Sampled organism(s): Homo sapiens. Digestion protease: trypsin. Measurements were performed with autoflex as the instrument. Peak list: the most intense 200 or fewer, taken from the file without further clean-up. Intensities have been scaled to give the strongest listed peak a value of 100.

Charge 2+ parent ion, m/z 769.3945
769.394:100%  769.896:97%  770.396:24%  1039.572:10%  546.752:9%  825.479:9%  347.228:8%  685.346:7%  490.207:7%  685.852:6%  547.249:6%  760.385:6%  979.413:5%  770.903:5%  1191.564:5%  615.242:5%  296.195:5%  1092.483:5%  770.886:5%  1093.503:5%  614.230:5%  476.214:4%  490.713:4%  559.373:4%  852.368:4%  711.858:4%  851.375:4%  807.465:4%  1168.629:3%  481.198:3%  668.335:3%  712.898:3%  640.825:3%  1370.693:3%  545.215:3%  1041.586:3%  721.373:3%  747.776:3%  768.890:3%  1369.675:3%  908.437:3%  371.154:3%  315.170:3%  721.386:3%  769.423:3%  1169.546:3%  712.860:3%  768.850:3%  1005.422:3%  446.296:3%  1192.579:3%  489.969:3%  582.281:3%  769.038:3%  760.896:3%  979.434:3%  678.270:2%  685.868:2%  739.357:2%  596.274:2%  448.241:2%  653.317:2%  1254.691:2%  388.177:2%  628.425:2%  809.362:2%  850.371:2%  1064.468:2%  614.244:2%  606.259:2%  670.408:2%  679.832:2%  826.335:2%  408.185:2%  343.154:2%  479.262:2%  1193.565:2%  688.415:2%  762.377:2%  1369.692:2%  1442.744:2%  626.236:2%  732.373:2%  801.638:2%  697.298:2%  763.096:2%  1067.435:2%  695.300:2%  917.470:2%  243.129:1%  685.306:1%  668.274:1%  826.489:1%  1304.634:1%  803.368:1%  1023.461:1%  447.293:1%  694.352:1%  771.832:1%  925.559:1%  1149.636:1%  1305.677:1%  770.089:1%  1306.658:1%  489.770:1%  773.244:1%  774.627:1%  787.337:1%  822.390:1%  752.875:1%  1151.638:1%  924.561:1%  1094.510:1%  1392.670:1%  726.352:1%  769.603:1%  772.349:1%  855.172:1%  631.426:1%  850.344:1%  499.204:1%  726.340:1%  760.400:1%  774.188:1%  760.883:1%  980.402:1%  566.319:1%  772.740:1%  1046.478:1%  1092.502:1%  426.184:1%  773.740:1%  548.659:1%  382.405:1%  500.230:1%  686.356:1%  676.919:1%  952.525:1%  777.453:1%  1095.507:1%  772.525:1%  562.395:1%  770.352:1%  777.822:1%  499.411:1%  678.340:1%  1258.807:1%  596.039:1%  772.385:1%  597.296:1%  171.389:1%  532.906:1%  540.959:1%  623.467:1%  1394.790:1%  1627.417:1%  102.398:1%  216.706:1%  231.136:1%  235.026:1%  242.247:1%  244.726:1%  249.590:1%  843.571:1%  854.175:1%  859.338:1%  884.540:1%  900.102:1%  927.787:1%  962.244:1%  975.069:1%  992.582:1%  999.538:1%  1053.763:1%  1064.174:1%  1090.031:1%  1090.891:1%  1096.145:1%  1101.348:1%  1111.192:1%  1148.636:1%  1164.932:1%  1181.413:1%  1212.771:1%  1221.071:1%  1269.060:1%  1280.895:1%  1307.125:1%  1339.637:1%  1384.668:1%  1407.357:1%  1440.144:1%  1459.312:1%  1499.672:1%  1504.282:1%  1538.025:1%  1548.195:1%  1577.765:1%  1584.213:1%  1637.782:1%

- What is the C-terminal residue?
  Lysine [K].

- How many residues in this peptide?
  The peptide is 14 residues long.

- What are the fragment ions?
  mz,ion
347.23,y3
371.15,b4
446.30,y4
479.26,internal VHEL
481.20,b5-H2O
490.21,b9^2
499.20,b5
546.75,b10^2
547.25,b10^2 iso1
559.37,y5
596.27,b11^2
614.24,b6
670.41,y6-H2O
685.35,y12^2
685.85,y12^2 iso1
686.36,y12^2 iso2
688.42,y6
695.30,b7-H2O
711.86,y13-H2O^2
760.39,parent-H2O^2
760.88,parent-H2O^2 iso1
760.90,parent-NH3^2
769.39,parent^2
769.90,parent^2 iso1
770.40,parent^2 iso2
770.90,parent^2 iso3
807.47,y7-H2O
825.48,y7
826.49,y7 iso1
850.37,b8
924.56,y8
979.41,b9
1039.57,y9
1092.48,b10
1149.64,y10-H2O
1191.56,b11
1254.69,y11
1304.63,b12
1369.69,y12

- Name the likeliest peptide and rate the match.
  PADSQDVHELVLSK
Posterior probability: 99%

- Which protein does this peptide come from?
  Structural maintenance of chromosomes flexible hinge domain-containing protein 1 (SMCHD1, A6NHR9), residues 256 to 269.

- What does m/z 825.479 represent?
  The peak at m/z 825.479 belongs to y7, i.e. the last 7 residues (HELVLSK), charge 1+.

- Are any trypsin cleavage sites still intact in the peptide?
  None present.

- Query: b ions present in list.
  b4, b5, b6, b8, b9, b10, b11 and b12.